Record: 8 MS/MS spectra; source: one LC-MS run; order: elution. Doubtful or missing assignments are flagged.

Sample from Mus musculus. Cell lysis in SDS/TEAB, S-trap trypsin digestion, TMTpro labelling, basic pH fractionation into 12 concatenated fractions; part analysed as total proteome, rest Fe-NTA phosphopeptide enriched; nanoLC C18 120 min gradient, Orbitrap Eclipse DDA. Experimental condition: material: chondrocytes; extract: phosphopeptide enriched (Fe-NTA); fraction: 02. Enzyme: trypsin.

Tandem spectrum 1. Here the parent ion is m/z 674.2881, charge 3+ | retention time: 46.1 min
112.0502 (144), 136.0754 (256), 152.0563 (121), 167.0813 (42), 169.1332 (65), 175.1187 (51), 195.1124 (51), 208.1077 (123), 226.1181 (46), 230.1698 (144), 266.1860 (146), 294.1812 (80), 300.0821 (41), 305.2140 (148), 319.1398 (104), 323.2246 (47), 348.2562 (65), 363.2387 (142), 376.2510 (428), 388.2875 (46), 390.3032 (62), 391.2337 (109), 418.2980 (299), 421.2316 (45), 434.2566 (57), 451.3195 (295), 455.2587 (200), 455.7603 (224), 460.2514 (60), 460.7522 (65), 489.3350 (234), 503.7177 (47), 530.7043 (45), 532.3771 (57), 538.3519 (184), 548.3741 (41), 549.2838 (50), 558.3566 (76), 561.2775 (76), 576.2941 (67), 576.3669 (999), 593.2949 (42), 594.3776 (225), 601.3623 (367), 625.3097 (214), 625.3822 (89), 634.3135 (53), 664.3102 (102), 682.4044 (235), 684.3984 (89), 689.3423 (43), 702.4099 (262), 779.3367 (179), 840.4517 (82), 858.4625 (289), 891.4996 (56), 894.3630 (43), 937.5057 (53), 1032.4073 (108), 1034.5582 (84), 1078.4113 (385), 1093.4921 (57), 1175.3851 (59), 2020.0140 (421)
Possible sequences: {"[TMTpro]-EDDDDS[Phospho]DYGSSK[TMTpro]": 0.85, "[TMTpro]-EDDDDSDY[Phospho]GSSK[TMTpro]": 0.10}
Same sequence; the site is what is uncertain.
Fragment assignments for the first candidate:
1078.4113: b7-H3PO4
451.3195: y1
136.0754: imm Y
682.4044: y4
538.3519: y2
779.3367: b4
305.2140: whole tag
664.3102: b3
625.3822: y3
434.2566: b1
549.2838: b2
894.3630: b5

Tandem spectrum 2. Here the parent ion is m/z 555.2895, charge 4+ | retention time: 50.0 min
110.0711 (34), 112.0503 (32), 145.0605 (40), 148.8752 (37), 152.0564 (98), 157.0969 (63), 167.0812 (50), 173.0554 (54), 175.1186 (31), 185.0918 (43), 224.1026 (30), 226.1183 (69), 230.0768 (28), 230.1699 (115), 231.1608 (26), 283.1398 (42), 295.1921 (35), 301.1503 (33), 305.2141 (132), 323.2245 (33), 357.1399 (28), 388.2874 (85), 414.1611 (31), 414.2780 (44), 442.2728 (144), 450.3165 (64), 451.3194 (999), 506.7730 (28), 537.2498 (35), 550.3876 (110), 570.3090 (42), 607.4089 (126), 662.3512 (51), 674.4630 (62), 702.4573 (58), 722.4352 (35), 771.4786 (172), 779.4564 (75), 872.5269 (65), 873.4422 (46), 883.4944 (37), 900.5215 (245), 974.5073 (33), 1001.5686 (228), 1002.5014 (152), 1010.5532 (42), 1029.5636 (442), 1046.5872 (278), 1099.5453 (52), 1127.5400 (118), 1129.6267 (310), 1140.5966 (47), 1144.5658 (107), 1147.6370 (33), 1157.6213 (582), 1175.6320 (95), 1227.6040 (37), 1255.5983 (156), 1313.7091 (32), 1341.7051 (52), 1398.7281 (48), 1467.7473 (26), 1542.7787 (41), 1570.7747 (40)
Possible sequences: {"[TMTpro]-RQLS[Phospho]EEQPSGN[Deamidated]GVK[TMTpro]": 0.90}
Fragment assignments:
451.3194: y1
1157.6213: b7-H3PO4
1029.5636: b6-H3PO4
900.5215: b5-H3PO4
771.4786: b4-H3PO4
1255.5983: b7
305.2141: whole tag
607.4089: y3
1127.5400: b6
550.3876: y2
779.4564: y5
226.1183: QP internal
157.0969: GV internal
674.4630: a3
702.4573: b3
173.0554: GN[Deamidated] internal
1341.7051: b9-H3PO4
1099.5453: a6
167.0812: PS-H2O internal
1398.7281: b10-H3PO4
185.0918: PS internal
1570.7747: b12-H3PO4
145.0605: SG internal
1227.6040: a7
295.1921: b2++
722.4352: y4
414.1611: PSGN[Deamidated]G internal
230.0768: GN[Deamidated]G internal
357.1399: PSGN[Deamidated] internal
231.1608: b1++

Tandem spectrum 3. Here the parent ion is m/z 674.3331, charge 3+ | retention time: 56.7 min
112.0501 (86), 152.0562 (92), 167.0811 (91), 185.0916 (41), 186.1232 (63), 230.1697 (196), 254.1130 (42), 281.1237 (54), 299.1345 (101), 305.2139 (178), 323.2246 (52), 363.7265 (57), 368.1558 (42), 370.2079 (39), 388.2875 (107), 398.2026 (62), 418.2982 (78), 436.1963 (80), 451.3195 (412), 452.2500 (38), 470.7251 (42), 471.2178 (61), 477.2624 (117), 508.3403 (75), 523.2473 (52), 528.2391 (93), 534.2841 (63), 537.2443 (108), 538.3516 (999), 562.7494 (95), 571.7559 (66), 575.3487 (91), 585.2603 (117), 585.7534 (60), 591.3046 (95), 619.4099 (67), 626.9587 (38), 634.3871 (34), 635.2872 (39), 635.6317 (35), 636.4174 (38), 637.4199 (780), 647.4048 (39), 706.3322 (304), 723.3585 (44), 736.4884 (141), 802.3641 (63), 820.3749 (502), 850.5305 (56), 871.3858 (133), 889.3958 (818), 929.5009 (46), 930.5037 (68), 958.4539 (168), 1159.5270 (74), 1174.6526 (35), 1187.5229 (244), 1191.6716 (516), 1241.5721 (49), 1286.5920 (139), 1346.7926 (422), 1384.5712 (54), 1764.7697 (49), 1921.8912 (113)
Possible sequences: {"[TMTpro]-GDGGDNS[Phospho]PSNVVSK[TMTpro]": 0.95}
Fragment assignments:
538.3516: y2
889.3958: b7-H3PO4
637.4199: y3
820.3749: b6
451.3195: y1
706.3322: b5
1187.5229: b10-H3PO4
305.2139: whole tag
736.4884: y4
1286.5920: b11-H3PO4
477.2624: b2
299.1345: PSN internal
591.3046: b4
167.0811: PS-H2O internal
619.4099: y3-H2O
802.3641: b6-H2O
534.2841: b3
398.2026: PSNV internal
850.5305: y5
281.1237: PSN-H2O internal
1384.5712: b11
185.0916: PS internal

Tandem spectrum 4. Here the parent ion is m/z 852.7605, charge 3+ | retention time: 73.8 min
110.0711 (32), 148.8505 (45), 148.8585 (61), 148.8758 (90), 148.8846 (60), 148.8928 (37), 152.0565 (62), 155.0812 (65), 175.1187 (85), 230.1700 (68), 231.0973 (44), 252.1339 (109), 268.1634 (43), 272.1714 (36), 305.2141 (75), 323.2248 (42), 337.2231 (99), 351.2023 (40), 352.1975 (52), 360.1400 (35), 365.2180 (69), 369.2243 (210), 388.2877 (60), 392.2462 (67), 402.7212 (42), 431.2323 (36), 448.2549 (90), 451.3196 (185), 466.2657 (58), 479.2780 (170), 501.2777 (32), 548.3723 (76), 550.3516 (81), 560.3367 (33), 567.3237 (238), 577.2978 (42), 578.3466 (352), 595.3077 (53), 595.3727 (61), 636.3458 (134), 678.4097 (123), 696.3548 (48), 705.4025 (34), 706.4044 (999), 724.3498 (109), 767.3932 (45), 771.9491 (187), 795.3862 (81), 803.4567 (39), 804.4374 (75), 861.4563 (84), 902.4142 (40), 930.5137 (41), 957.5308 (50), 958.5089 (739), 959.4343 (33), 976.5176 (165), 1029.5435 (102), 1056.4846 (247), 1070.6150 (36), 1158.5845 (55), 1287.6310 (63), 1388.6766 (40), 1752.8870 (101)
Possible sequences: {"[TMTpro]-SSVQPPGLTEEAPGPAS[Phospho]PTPPR": 0.99}
Fragment assignments:
706.4044: b4
958.5089: y10-H3PO4
578.3466: b3
1056.4846: y10
567.3237: y5
369.2243: y3
479.2780: b2
636.3458: y6-H3PO4
678.4097: a4
252.1339: PPG internal
1029.5435: y11-H3PO4
1752.8870: y18-H3PO4
175.1187: y1
861.4563: y9-H3PO4
550.3516: a3
804.4374: y8-H3PO4
305.2141: whole tag
365.2180: PPGL internal
392.2462: b1
155.0812: PG internal
1287.6310: y13-H3PO4
466.2657: PPGLT internal
1158.5845: y12-H3PO4
595.3077: PPGLTE internal
352.1975: y3-NH3
957.5308: b7
231.0973: TE internal
268.1634: PGL internal
402.7212: y8-H3PO4++
1388.6766: y14-H3PO4
902.4142: y8
803.4567: b5
1070.6150: b8
431.2323: y9-H3PO4++
272.1714: y2
360.1400: TEE internal
560.3367: b3-H2O
959.4343: y9

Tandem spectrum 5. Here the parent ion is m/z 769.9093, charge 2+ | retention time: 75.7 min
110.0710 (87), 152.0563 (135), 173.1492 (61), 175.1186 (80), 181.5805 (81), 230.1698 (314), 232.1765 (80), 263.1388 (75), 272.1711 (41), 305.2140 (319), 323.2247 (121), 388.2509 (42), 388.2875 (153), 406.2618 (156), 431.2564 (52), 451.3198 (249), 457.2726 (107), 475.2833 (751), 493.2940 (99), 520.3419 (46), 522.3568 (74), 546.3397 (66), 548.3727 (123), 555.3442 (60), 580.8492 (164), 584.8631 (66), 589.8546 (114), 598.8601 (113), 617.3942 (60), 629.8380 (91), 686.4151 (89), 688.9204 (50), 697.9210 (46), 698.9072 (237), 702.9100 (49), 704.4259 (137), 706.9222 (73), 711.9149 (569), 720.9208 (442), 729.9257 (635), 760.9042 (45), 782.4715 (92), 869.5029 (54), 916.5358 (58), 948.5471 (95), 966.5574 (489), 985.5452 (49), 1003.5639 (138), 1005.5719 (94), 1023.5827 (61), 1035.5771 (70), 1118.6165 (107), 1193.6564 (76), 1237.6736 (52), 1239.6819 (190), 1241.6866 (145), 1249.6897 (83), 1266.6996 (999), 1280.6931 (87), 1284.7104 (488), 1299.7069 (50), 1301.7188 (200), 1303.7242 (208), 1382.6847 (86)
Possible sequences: {"[TMTpro]-TS[Phospho]PSK[TMTpro]SPF": 0.98}
Fragment assignments:
475.2833: b2-H3PO4
966.5574: y6
720.9208: prec-H3PO4++
305.2140: whole tag
406.2618: b1
704.4259: PSK[TMTpro]S internal
589.8546: b6-H3PO4++
948.5471: y6-H2O
782.4715: y4
629.8380: b6-H2O++
263.1388: y2
1035.5771: y7-H3PO4
546.3397: b5-H3PO4++
617.3942: PSK[TMTpro] internal
869.5029: y5
760.9042: prec-H2O++

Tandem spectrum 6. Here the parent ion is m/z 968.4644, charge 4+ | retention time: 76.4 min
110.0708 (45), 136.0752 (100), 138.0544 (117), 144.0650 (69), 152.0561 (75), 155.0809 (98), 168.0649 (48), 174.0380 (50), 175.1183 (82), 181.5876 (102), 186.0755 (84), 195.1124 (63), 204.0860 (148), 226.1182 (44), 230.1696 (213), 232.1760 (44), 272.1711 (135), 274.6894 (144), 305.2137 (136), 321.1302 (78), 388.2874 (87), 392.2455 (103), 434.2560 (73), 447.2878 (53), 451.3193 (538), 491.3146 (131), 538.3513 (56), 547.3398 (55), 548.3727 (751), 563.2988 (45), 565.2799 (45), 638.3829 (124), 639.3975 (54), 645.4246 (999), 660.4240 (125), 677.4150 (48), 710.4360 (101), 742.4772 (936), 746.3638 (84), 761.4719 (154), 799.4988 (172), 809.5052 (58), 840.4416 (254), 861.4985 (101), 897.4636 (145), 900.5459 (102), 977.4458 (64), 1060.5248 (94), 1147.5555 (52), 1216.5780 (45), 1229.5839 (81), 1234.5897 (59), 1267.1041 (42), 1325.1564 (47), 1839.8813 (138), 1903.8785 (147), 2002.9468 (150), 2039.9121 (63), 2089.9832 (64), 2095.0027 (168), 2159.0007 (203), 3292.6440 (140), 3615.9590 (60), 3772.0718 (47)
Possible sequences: {"[TMTpro]-SVFSN[Deamidated]GYSSPGM[Oxidation]RPDVS[Phospho]SPPSSSSTATGPPPK[TMTpro]": 0.90}
Fragment assignments:
645.4246: y3
742.4772: y4
548.3727: y2
451.3193: y1
840.4416: b5
2159.0007: b18-H3PO4
799.4988: y5
2002.9468: b16
1903.8785: b15
897.4636: b6
274.6894: y2++
1839.8813: b15-CH4SO
305.2137: whole tag
491.3146: b2
638.3829: b3
392.2455: b1
900.5459: y6
136.0752: imm Y
155.0809: PG internal
1060.5248: b7
195.1124: PP internal
1234.5897: b9
1147.5555: b8
1216.5780: b9-H2O

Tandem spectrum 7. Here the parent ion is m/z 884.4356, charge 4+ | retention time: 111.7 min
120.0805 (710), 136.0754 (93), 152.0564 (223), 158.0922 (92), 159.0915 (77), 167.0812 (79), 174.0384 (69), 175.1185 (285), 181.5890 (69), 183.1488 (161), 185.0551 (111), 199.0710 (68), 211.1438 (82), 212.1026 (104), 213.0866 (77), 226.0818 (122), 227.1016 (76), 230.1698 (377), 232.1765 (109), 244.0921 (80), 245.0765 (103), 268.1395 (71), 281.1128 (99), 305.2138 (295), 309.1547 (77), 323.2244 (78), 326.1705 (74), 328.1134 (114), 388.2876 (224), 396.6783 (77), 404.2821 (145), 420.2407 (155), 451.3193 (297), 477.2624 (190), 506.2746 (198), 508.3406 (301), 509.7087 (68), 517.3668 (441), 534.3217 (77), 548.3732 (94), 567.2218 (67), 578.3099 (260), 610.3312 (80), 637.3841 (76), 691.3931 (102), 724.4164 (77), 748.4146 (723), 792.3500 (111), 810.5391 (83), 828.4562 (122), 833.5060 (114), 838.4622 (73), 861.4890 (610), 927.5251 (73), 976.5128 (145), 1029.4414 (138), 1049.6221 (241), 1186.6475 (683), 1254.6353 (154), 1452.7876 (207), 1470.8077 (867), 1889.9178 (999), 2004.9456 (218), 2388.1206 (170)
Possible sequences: {"[TMTpro]-DK[TMTpro]QSPS[Phospho]QAN[Deamidated]GC[Carbamidomethyl]SDQRPIDILEMLSR": 0.90}
Fragment assignments:
1889.9178: y16
1470.8077: y12
1186.6475: y10
861.4890: y7
305.2138: whole tag
175.1185: y1
1049.6221: b4-H2O
2004.9456: y17
1452.7876: y12-H2O
506.2746: y4
183.1488: PI-CO internal
420.2407: b1
976.5128: y8
158.0922: y1-NH3
211.1438: PI internal
244.0921: DQ internal
534.3217: b4++
309.1547: y5-H2O++
326.1705: PID internal

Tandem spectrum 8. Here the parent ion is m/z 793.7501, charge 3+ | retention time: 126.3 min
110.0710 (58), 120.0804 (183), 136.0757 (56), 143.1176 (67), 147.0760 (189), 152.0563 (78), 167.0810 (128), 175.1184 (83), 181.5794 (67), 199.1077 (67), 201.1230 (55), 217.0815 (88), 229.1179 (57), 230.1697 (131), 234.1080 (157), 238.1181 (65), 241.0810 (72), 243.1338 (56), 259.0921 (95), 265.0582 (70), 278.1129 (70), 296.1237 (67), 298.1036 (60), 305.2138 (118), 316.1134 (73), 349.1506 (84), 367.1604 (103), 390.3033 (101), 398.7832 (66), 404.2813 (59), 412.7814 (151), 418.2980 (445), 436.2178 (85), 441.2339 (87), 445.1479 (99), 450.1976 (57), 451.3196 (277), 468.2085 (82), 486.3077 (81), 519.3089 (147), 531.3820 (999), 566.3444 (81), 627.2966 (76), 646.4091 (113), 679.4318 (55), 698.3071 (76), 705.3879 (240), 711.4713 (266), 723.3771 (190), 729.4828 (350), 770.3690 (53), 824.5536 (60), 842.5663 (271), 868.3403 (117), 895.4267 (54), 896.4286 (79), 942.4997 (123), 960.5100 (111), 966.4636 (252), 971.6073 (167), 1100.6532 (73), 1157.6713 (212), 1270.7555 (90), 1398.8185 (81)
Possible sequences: {"[TMTpro]-IIPTLEEGLQLPS[Phospho]PTATSQ": 0.80, "[TMTpro]-IIPTLEEGLQLPSPT[Phospho]ATSQ": 0.15, "[TMTpro]-IIPTLEEGLQLPSPTAT[Phospho]SQ": 0.05}
Same sequence; the site is what is uncertain.
Fragment assignments for the first candidate:
531.3820: b2
418.2980: b1
729.4828: b4
842.5663: b5
711.4713: b4-H2O
1157.6713: b8
147.0760: y1
971.6073: b6
234.1080: y2
305.2138: whole tag
868.3403: y8
390.3033: a1
259.0921: EE internal
1270.7555: b9
217.0815: y2-NH3
441.2339: PTLE internal
1398.8185: b10
627.2966: PTLEEG internal
316.1134: EEG internal
1100.6532: b7
241.0810: EE-H2O internal
265.0582: PS[Phospho] internal
199.1077: PT internal
824.5536: b5-H2O
298.1036: EEG-H2O internal
243.1338: LE internal
770.3690: y8-H3PO4